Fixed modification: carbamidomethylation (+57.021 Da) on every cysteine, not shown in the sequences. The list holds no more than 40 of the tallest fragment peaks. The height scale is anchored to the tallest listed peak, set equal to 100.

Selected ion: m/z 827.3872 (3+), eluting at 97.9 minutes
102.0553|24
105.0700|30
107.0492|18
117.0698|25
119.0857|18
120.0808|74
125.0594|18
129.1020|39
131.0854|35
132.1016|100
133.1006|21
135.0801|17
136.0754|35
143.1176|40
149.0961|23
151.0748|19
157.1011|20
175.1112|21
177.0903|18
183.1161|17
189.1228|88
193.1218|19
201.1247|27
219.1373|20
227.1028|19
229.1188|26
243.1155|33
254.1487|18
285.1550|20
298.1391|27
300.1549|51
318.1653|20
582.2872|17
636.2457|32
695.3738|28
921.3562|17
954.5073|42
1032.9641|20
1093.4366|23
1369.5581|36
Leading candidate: TKMCDPGMTAFEPEALGNLVEGL (confidence 0.90)
Molecular formula: C106H170N26O36S3 | Monoisotopic mass: 2479.1433 Da | Mass error: -1.4 ppm | Explained intensity: 44% | From protein: Calcium/calmodulin-dependent protein kinase type II subunit alpha (CAMK2A, Q9UQM7) | Species: Homo sapiens
Matched peaks: 102.0553 = Imm-E, 120.0808 = Imm-F, 132.1016 = y1, 189.1228 = y2, 285.1550 = internal LGN, 298.1391 = internal PEA, 300.1549 = y3-H2O, 318.1653 = y3, 582.2872 = internal PEALGN, 636.2457 = b5, 921.3562 = b8, 1093.4366 = b10, 1369.5581 = b12

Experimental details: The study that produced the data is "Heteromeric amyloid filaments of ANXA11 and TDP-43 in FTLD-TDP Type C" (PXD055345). Source species: Homo sapiens. Sample details: material: prefrontal cortex, sarkosyl-insoluble filament extract; clinical group: FTLD-TDP type C; extract: sarkosyl-insoluble, chymotrypsin digest; fraction: 5. Cleavage enzyme: chymotrypsin. Which instrument and fragmentation? Q Exactive Plus and HCD.